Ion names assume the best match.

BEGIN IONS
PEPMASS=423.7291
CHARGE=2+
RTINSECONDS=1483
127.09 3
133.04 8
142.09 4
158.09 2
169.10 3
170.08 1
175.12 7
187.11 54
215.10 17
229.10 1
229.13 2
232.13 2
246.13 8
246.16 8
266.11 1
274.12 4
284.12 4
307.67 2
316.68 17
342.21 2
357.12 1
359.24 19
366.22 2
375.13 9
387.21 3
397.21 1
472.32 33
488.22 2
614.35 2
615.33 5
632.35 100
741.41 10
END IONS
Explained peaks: {"175.12": "y1", "246.16": "y2", "359.24": "y3", "472.32": "y4", "632.35": "y5", "316.68": "y5(2+)", "366.22": "y6(2+)", "215.10": "b2", "375.13": "b3", "488.22": "b4", "158.09": "y1-NH3", "229.13": "y2-NH3", "342.21": "y3-NH3", "615.33": "y5-NH3", "357.12": "b3-H2O", "187.11": "a2", "246.13": "internal C[+57.0215]L-CO", "274.12": "internal C[+57.0215]L", "387.21": "internal C[+57.0215]LL", "133.04": "immonium C(cam)"}
Best candidate: DVC[+57.0215]LLAR, 99%
Elemental formula: C35H63N11O11S
Calculated monoisotopic mass: 845.4429 Da
Intensity explained: 90%
Bond coverage: 6 of 6
Precursor neutral mass: 845.444 Da
Residues the ladder does not order: none

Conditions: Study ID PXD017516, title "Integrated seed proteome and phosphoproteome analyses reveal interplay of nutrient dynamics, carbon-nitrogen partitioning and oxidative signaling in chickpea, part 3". The biological material was derived from Cicer arietinum. Phenol extraction with methanolic ammonium acetate precipitation, TFE-based in-solution trypsin digestion, TiO2 phosphopeptide enrichment; LC-MS/MS on TripleTOF 6600. The sample was digested using trypsin. Mass spectrometer used: TripleTOF 6600.